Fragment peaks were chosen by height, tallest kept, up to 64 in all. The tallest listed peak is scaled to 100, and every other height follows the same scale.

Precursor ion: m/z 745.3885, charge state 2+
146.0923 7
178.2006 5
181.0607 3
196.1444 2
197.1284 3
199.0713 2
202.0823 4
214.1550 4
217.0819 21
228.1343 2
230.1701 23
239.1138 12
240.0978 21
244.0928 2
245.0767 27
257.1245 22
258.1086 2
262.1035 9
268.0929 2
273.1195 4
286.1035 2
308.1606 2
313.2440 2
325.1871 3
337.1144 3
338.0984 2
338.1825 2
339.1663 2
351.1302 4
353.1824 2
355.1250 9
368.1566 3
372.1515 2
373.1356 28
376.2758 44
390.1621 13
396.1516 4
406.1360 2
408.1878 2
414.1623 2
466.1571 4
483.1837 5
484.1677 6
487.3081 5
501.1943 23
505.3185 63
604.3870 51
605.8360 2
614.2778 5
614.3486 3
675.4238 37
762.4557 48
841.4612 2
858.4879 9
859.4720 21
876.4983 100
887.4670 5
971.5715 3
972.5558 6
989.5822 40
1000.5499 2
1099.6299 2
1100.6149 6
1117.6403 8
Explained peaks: 376.28 y1 +K[TMT6plex], 505.32 y2 +E, 604.39 y3 +V, 675.42 y4 +A, 762.46 y5 +S, 876.50 y6 +N, 989.58 y7 +I, 1117.64 y8 +Q, 245.08 b2 +DE, 373.14 b3 +Q, 501.19 b4 +Q, 614.28 b5 +I, 487.31 y2-18, 858.49 y6-18, 859.47 y6-17, 971.57 y7-18, 972.56 y7-17, 1099.63 y8-18, 1100.61 y8-17, 614.35 y9-18^2+, 355.13 b3-18, 483.18 b4-18, 484.17 b4-17, 217.08 a2, 202.08 internal NS, 228.13 internal IN, 240.10 internal EQ-18, 257.12 internal QQ, 258.11 internal EQ, 273.12 internal NSA, 230.17 whole tag
Sequence: DEQQINSAVEK[TMT6plex] - confident
Mods: a TMT 6/10/11-plex tag on K11; Monoisotopic mass: 1488.7623 Da; Intensity explained: 85%; Bonds covered: 9 of 10; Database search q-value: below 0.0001; Measured neutral mass: 1488.762 Da

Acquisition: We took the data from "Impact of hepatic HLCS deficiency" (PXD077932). Sample species: Mus musculus. The sample: run type: fraction series; material: liver; genotype: Hlcs floxed; time: 24 h fasted; tmt mix: eGFP-injected control and iCre-injected Hlcs liver knockout; fraction: 15. Proteolytic enzyme: trypsin. Peptides were fragmented with HCD and the spectra were recorded on Orbitrap Fusion Lumos.